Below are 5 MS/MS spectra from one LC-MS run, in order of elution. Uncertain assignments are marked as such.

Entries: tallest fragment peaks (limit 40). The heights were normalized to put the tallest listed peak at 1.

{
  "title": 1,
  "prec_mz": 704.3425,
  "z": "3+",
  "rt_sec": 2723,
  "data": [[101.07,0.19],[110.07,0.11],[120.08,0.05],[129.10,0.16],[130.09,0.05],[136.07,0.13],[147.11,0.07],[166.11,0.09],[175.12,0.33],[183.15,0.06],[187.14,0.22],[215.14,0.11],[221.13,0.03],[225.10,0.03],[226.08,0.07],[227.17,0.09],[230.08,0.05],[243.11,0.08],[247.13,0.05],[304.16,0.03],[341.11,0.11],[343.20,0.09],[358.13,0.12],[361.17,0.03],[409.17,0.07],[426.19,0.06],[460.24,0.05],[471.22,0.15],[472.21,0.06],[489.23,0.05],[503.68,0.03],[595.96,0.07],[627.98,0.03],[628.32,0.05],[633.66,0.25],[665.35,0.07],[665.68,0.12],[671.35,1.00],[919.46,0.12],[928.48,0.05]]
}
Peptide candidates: unassigned
Observed mass: 2110.006 Da

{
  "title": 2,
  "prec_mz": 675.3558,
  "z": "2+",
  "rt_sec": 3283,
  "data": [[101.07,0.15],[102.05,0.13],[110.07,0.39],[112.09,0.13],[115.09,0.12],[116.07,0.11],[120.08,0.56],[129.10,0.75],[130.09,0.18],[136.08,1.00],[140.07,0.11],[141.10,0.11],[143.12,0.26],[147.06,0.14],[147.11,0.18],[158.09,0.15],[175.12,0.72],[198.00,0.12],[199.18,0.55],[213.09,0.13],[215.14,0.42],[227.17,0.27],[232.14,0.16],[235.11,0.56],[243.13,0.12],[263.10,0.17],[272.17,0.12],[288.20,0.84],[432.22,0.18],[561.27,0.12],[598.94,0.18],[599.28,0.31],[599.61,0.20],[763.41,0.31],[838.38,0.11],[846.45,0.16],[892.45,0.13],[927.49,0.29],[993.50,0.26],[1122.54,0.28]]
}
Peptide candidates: no reliable match
Observed mass: 1348.697 Da

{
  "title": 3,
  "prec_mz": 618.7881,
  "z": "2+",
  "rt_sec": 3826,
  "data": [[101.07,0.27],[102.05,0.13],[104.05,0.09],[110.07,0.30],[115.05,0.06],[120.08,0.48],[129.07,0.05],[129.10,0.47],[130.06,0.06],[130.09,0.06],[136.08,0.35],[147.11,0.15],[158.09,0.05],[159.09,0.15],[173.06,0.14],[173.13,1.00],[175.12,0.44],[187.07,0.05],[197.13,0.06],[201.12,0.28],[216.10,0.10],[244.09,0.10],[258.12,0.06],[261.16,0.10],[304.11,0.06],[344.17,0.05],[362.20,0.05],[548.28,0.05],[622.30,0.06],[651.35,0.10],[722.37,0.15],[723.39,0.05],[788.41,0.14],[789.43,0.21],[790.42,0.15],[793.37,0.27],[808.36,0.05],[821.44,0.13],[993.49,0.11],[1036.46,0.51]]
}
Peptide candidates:
#1 SLGGEGNFNWR [90%]
Theoretical neutral mass: 1235.5683 Da
Error: -5.4 ppm
Share of listed intensity explained: 51%
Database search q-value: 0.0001
Species: Homo sapiens
Observed mass: 1235.562 Da
Assigned peaks: 175.12 [y1], 622.30 [y4], 793.37 [y6], 1036.46 [y9], 201.12 [b2], 158.09 [y1-17], 344.17 [y2-17], 173.13 [a2], 115.05 [internal GG], 187.07 [internal GE], 244.09 [internal GGE], 102.05 [imm. E], 120.08 [imm. F], 159.09 [imm. W]

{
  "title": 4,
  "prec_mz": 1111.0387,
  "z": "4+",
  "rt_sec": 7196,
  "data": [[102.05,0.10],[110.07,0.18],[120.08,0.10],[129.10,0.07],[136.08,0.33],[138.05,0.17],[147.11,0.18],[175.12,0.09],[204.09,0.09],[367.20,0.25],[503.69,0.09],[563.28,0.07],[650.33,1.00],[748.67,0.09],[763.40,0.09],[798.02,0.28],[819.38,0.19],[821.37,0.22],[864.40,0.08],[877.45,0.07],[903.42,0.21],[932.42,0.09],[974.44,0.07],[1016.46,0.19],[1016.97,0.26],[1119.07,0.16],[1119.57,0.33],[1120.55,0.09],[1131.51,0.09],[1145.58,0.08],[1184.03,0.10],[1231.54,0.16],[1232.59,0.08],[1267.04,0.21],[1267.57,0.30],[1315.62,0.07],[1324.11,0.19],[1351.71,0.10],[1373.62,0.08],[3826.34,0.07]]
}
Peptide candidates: no reliable match
Observed mass: 4440.126 Da

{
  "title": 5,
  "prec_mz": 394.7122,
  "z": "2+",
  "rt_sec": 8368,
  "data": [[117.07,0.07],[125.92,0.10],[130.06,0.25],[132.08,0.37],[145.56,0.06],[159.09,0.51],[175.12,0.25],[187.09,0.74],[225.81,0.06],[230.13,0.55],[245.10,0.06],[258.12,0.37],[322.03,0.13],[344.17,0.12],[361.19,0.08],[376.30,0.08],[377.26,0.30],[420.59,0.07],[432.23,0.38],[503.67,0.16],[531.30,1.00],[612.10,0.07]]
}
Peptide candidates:
#1 M[Oxidation]PVGGRR [50%]
Observed mass: 787.410 Da
Assigned peaks: 175.12 [y1], 245.10 [b2], 344.17 [b3]

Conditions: The study covers Mycobacterium tuberculosis and Homo sapiens. Conditions of this sample: extract: FASP tryptic digest. The protein sample was treated with trypsin for digestion. The spectra come from Q Exactive, and fragmentation was by HCD.